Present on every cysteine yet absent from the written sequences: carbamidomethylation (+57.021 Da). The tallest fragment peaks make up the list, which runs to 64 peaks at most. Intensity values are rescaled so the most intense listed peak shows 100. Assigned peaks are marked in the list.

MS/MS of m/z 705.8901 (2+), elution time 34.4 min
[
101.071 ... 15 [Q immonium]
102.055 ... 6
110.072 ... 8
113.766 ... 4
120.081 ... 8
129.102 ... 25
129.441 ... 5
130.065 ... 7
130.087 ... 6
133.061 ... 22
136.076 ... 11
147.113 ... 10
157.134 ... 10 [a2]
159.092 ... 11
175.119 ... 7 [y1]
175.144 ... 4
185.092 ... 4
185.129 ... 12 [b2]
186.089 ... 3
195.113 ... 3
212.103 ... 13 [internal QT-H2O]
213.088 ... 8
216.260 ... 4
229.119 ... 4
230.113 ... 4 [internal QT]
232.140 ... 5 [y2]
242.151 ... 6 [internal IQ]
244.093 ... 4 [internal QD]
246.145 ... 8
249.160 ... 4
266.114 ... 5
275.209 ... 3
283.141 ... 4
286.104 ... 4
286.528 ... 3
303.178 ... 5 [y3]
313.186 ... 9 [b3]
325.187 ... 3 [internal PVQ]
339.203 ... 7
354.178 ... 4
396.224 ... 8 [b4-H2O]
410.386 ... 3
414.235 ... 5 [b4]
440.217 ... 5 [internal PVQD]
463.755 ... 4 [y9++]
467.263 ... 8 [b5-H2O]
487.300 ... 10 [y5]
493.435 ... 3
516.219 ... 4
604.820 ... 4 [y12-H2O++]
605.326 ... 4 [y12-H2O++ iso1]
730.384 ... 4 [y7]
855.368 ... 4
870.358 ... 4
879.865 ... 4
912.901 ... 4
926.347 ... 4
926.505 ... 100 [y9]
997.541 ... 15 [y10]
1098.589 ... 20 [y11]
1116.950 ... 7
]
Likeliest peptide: AIQTAPVQDAIAGR - 0.99
Modified residues: none
Molecular formula: C60H103N19O20
Monoisotopic mass: 1409.7627 Da
Protein match: CinA-like protein (cinA, P9WPE3)
Location: 177-190
Organism: Mycobacterium tuberculosis
Observed mass: 1409.766 Da

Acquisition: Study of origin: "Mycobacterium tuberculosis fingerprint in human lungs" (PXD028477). The study covers Homo sapiens and Mycobacterium tuberculosis H37Rv. Conditions of this sample: material: exhaled breath condensate; extract: total protein, trypsin digest. The peptides result from digestion with trypsin. MS instrument: Q Exactive HF-X.